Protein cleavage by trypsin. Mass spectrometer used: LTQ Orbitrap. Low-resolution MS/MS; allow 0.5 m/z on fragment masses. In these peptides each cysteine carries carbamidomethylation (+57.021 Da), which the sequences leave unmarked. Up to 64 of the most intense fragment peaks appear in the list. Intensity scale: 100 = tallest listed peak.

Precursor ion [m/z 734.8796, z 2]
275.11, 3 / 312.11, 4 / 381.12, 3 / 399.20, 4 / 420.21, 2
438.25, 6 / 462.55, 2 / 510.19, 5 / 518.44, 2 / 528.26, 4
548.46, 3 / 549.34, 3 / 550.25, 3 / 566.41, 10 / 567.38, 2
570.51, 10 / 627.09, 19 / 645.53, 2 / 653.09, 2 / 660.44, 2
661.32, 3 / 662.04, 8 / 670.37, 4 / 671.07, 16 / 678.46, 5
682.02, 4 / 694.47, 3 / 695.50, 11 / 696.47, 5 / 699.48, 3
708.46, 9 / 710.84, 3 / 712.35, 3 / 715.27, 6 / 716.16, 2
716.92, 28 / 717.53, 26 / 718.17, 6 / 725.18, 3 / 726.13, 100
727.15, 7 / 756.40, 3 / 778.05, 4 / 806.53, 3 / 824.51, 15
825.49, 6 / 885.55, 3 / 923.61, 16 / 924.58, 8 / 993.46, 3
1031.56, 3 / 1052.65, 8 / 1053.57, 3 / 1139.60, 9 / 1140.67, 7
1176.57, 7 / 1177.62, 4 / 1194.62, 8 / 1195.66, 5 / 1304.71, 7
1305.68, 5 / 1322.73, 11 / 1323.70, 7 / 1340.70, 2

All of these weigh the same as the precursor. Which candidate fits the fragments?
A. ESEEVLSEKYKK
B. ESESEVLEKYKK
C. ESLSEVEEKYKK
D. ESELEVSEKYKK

Which one? C, ESLSEVEEKYKK.

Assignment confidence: 99%
Annotated peaks:
| m/z | ion |
|---|---|
| 726.13 | precursor-H2O 2+ |
| 627.09 | y10 2+ |
| 923.61 | y7 |
| 824.51 | y6 |
| 1322.73 | b11 |
| 695.50 | y5 |
| 566.41 | y4 |
| 570.51 | y9 2+ |
| 1139.60 | y9 |
| 1052.65 | y8 |
| 924.58 | y7 isotope |
| 1194.62 | b10 |
| 1304.71 | b11-H2O |
| 1140.67 | y9 isotope |
| 1323.70 | b11 isotope |
| 1176.57 | b10-H2O |
| 438.25 | y3 |
| 825.49 | y6 isotope |
| 678.46 | y5-NH3 |
| 696.47 | y5 isotope |
| 1195.66 | b10 isotope |
| 399.20 | b4-H2O |
| 528.26 | b5-H2O |
| 1053.57 | y8 isotope |
| 806.53 | y6-H2O |
| 1031.56 | b9 |
| 756.40 | b7-H2O |
| 549.34 | y4-NH3 |
| 548.46 | y4-H2O |
| 567.38 | y4 isotope |